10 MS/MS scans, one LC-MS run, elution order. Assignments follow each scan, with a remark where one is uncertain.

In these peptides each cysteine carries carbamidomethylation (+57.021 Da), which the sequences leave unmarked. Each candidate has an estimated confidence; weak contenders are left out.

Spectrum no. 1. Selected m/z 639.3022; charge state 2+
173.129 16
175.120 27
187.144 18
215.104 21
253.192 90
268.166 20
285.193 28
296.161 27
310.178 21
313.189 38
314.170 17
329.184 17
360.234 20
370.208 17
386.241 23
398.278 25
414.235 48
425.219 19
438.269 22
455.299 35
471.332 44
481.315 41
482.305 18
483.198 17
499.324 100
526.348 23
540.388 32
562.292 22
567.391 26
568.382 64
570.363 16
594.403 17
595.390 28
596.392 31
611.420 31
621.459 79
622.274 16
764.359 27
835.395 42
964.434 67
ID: (ac)-ATVEASDSDGKR
Confidence: 99%
Fragment ions: y1 = 175.12, b2 = 215.10, b3-H2O = 296.16, b3 = 314.17, y3 = 360.23, y5 = 562.29, y7 = 764.36, y8 = 835.40, y9 = 964.43

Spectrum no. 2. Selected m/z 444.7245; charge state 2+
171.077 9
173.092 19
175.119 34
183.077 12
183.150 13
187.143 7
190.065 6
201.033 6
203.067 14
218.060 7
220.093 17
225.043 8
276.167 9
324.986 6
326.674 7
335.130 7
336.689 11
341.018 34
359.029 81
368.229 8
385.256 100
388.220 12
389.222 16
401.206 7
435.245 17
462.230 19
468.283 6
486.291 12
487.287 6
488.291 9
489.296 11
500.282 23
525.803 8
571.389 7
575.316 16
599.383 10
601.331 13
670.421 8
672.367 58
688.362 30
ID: EASTDPIR
Confidence: 99%
Fragment ions: a2 = 173.09, y1 = 175.12, b2-H2O = 183.08, y3-NH3 = 368.23, y3 = 385.26, y4 = 500.28, y5 = 601.33, y6 = 688.36

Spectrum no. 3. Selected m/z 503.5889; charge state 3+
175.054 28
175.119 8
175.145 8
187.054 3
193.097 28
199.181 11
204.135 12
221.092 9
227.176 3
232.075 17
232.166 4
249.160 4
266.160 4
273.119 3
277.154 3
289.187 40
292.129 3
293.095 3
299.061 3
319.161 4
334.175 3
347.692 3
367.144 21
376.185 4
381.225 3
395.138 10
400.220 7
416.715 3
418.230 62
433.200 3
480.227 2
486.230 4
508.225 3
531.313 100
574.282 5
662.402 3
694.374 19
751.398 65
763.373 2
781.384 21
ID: SSVAGVEGCPALPHK
Confidence: 60%
Fragment ions: y2-H2O = 266.16, y3 = 381.23, y11-NH3 2+ = 574.28, y6 = 662.40

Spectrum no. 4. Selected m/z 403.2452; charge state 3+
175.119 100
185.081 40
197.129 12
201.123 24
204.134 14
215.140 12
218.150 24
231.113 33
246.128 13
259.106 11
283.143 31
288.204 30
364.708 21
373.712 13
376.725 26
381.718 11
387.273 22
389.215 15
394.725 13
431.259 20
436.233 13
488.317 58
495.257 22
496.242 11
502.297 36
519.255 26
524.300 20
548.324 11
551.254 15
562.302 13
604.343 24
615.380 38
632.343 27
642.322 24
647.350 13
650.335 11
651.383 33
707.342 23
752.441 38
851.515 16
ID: IDKVHLLVDR
Confidence: 99%
Fragment ions: y1 = 175.12, a2 = 201.12, y6 2+ = 376.73, y3 = 389.22, y4 = 502.30, y5 = 615.38, y6 = 752.44, y7 = 851.52

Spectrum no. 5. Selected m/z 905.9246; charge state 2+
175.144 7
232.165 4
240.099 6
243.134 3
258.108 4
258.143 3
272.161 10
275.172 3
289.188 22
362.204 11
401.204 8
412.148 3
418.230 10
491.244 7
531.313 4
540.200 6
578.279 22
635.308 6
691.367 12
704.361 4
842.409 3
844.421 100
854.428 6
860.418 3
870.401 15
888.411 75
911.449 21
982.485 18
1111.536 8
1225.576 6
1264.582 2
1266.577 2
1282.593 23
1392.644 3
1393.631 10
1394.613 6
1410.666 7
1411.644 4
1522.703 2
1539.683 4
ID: TGIEQGNEAGYLSESQK
Confidence: 99%
Fragment ions: EAG-H2O internal = 240.10, EAG internal = 258.11, y2-NH3 = 258.14, b3 = 272.16, y2 = 275.17, y3 = 362.20, b4 = 401.20, y4 = 491.24, y5 = 578.28, y6 = 691.37, y7 = 854.43, y8 = 911.45, y9 = 982.49, y10 = 1111.54, y11 = 1225.58, y12-H2O = 1264.58, y12 = 1282.59, y13-H2O = 1392.64, y13-NH3 = 1393.63, y13 = 1410.67, y14 = 1539.68

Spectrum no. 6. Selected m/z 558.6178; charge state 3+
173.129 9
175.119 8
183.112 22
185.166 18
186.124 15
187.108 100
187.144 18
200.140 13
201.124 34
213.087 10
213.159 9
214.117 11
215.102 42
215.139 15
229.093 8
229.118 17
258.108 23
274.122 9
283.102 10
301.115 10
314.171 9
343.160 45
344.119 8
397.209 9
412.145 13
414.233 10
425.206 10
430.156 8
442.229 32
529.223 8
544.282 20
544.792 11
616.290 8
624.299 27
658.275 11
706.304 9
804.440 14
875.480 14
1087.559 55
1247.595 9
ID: DVVICPDASLEEAKK
Confidence: 90%
Fragment ions: a2 = 187.11, b2 = 215.10, b3 = 314.17, y10 2+ = 544.28, y11 2+ = 624.30, y7 = 804.44, y8 = 875.48, y10 = 1087.56, y11 = 1247.60

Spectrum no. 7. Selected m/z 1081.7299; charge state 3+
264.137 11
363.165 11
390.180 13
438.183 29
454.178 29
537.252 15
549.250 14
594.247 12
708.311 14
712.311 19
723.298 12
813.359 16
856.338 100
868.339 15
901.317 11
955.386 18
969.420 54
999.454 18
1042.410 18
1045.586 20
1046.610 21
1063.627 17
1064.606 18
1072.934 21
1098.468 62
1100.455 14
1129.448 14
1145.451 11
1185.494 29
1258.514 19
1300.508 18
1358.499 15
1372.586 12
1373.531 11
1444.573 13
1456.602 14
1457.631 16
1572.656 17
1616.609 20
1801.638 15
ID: RYCNFDIECNAGDYCCSSSCGNVCM(ox)K
Confidence: 90%
Fragment ions: y3-CH4SO = 390.18, y3 = 454.18, b4 = 594.25, b5-H2O = 723.30, b6 = 856.34, b7 = 969.42, b8 = 1098.47, y10 = 1145.45, b9 = 1258.51

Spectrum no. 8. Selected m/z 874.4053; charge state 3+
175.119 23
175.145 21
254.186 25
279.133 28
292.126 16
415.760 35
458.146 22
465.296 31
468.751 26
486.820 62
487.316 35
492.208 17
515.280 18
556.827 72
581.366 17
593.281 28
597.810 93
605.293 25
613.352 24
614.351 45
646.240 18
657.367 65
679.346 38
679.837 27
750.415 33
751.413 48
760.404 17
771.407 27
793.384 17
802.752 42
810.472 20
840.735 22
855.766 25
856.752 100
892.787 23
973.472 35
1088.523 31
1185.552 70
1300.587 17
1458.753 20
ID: FTDQLVLDGTGSSDPDSDNPSQGLR
Confidence: 90%
Fragment ions: y1 = 175.12, b4 = 492.21, y11 2+ = 593.28, b5 = 605.29, y6 = 657.37, y7 = 771.41, y9 = 973.47, y11 = 1185.55, y12 = 1300.59

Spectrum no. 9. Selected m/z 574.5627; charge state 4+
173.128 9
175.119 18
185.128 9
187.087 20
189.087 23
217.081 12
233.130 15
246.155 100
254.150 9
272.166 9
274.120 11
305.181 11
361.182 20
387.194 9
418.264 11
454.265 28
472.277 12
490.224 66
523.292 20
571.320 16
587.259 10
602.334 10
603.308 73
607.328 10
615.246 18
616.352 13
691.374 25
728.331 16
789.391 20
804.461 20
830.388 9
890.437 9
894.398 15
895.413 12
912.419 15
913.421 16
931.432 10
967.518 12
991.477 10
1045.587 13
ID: AKRPGVYTATWPYLSWIASK
Confidence: 90%
Fragment ions: y3 = 305.18, y4 = 418.26, b10 2+ = 523.29, b11-H2O 2+ = 607.33, y6 = 691.37, y7 = 804.46, y8 = 967.52

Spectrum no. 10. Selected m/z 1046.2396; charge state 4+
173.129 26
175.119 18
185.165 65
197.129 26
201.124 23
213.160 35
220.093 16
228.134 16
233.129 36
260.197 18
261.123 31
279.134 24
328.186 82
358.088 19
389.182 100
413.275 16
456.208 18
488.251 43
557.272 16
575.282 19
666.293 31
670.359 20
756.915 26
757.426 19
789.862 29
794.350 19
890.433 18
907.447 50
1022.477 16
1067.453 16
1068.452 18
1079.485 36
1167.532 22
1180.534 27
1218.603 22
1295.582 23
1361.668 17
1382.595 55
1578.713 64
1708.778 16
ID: VLDLPTQEPKPGSTCYTSGWGSIEPVSDTGDLQCMDLK
Confidence: 90%
Fragment ions: SI-CO internal = 173.13, a2 = 185.17, PV internal = 197.13, SI internal = 201.12, b2 = 213.16, y2 = 260.20, b3 = 328.19, PTQE internal = 456.21, y4-H2O = 488.25, y5 = 666.29, y14 2+ = 789.86, y6 = 794.35, y7 = 907.45, y8 = 1022.48, y9 = 1079.49, y10 = 1180.53, y12 = 1382.60, y14 = 1578.71

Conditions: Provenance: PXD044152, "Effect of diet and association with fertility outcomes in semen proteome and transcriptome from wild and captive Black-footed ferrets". Sample from Mustela nigripes. Semen pellets lysed in RIPA buffer with protease/phosphatase inhibitors; S-Trap tryptic digestion; C18 nanoLC (60 min) on Orbitrap Exploris 480, data-dependent top-30 HCD acquisition; label-free quantification with MSFragger/IonQuant. The sample: material: semen (pooled by diet group); method: C18 nanoLC 60 min, Orbitrap Exploris 480, data-dependent acquisition. Protein digestion was performed with trypsin.